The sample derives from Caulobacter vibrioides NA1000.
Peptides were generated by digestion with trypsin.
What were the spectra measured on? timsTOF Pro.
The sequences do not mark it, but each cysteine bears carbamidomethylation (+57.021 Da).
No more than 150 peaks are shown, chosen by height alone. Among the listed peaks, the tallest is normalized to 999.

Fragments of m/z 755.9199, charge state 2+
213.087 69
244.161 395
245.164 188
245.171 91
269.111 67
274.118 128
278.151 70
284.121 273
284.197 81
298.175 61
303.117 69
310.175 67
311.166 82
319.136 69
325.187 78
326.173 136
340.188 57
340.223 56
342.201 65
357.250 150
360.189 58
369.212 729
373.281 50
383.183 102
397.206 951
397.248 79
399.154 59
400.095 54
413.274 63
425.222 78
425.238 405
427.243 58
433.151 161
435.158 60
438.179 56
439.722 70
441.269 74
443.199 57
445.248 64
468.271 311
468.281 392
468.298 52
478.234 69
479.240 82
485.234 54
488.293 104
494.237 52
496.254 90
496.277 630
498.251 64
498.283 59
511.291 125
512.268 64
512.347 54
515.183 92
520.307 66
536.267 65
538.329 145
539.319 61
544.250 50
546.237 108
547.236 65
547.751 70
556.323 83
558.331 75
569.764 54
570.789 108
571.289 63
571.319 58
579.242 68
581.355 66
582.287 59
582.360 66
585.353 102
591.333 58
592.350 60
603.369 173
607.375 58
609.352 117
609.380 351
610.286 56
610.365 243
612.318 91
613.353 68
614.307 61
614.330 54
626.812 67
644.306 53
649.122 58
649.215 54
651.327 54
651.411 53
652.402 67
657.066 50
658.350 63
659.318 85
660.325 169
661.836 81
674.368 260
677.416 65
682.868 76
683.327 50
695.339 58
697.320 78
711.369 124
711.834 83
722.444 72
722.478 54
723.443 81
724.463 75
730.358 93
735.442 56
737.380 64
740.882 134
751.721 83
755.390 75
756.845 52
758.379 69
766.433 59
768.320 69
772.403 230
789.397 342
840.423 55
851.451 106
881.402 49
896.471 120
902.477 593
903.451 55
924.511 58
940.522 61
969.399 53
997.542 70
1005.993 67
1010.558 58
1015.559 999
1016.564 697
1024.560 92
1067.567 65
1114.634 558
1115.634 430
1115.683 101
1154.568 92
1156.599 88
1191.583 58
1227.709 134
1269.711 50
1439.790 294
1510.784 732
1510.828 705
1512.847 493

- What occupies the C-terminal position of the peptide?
  K (lysine).

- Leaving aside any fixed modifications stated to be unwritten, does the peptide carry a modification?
  Nope.

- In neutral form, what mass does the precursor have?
  The value is 1509.825 Da, the product of (m/z − 1.00728) and 2.

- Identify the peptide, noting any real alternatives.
  - APDLVILDWMLPK	99%

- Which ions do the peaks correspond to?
  244.161: y(2), 357.250: y(3), 488.293: y(4), 674.368: y(5), 789.397: y(6), 902.477: y(7), 1015.559: y(8), 1114.634: y(9), 1227.709: y(10), 1439.790: y(12), 284.121: b(3), 397.206: b(4), 496.277: b(5), 609.352: b(6), 722.444: b(7), 1154.568: b(10), 340.223: y(3)-NH3, 997.542: y(8)-H2O, 369.212: a(4), 468.281: a(5), 1510.828: prec, 342.201: int(ILD), 425.238: int(PDLV), 433.151: int(DWM), 441.269: int(DLVI), 546.237: int(LDWM), 547.236: int(LDWM) iso1, 1016.564: y(8) iso1, 1115.634: y(9) iso1

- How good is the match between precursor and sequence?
  With a calculated m/z of 755.9205, the error comes to -0.8 ppm.

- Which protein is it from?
  Phosphate regulon transcriptional regulatory protein PhoB (phoB, A0A0H3C4Z4), residues 46 to 58.

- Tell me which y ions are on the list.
  y2, y3, y4, y5, y6, y7, y8, y9, y10 and y12.

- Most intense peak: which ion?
  The identity of the m/z 1015.559 peak is y(8): the last 8 residues (ILDWMLPK), charge 1+.